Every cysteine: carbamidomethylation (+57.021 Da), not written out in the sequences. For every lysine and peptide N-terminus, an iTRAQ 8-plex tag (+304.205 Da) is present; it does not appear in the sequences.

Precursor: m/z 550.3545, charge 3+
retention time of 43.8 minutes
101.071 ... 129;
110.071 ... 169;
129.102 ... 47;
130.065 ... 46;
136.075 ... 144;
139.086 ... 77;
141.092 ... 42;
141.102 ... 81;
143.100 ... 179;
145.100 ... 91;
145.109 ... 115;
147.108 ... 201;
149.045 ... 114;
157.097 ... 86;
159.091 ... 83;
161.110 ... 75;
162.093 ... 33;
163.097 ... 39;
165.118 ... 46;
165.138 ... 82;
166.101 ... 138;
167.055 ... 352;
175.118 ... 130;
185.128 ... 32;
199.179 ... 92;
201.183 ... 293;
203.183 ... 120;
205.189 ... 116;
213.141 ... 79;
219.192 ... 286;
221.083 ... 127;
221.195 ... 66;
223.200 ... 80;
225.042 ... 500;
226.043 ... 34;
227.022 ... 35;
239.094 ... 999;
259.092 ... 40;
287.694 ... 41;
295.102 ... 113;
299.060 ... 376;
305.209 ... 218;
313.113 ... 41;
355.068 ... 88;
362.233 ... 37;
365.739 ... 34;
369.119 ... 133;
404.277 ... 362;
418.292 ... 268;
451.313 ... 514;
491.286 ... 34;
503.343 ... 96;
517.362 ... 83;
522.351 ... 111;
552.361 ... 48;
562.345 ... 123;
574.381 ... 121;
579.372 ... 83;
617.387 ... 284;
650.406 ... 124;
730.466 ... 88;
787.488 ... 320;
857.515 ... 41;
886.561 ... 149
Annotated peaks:
  101.071 Q immonium
  305.209 whole tag
  404.277 b1
  451.313 y1
  503.343 b2
  562.345 y2-NH3
  579.372 y2
  617.387 b3
  650.406 y3
  730.466 b4
  787.488 b5
  886.561 b6
Candidates, best first:
  VVNLGVLAQK (confidence 0.99)
PTMs: only the fixed ones | Calculated mass: 1648.0497 Da | Matched intensity: 27% | Order taken from the database: none

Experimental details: The peptides come from proteins digested with trypsin. MS used: Q Exactive.